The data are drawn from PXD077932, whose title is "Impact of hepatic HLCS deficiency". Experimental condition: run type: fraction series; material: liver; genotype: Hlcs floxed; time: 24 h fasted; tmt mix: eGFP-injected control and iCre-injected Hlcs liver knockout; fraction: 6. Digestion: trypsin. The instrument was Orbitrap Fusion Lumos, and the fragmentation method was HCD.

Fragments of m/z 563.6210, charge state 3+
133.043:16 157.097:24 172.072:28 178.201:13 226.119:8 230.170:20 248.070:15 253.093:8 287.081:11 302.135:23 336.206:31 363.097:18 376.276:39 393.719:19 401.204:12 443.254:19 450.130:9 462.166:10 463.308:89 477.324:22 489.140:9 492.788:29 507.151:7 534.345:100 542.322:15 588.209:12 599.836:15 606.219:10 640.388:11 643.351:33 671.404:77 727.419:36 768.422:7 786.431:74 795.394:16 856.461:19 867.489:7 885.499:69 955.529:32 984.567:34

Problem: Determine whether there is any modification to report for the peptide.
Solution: Yes, report carbamidomethylation on C4 and a TMT 6/10/11-plex tag on K14.

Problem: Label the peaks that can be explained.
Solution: y1 at 376.276; y2 at 463.308; y3 at 534.345; y4 at 671.404; y4(2+) at 336.206; y5 at 786.431; y5(2+) at 393.719; y6 at 885.499; y6(2+) at 443.254; y7 at 984.567; y7(2+) at 492.788; y8(2+) at 542.322; y9(2+) at 599.836; y10(2+) at 643.351; y13(2+) at 795.394; b2 at 157.097; b6 at 606.219; y5-18 at 768.422; y6-18 at 867.489; b3-18 at 226.119; b6-18 at 588.209; internal SC[+57.0215] at 248.070; internal DH at 253.093; internal SDV at 302.135; internal C[+57.0215]SD at 363.097; internal SDVV at 401.204; internal SC[+57.0215]SD at 450.130; internal C[+57.0215]SDV at 462.166; imm C(cam) at 133.043; intact tag at 230.170

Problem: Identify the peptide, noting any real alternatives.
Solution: {"VGSC[+57.0215]SDVVVDHASK[+229.1629]": "99%"}

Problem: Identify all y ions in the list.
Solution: y1, y2, y3, y4, y5, y6, y7, y8, y9, y10 and y13.

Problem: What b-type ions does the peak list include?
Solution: b2 and b6.

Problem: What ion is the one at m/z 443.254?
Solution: The m/z 443.254 peak is y6(2+), meaning the last 6 residues (VDHASK), charge 2+.

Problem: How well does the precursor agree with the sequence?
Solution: Since the calculated m/z is 563.6207, the error works out to +0.6 ppm.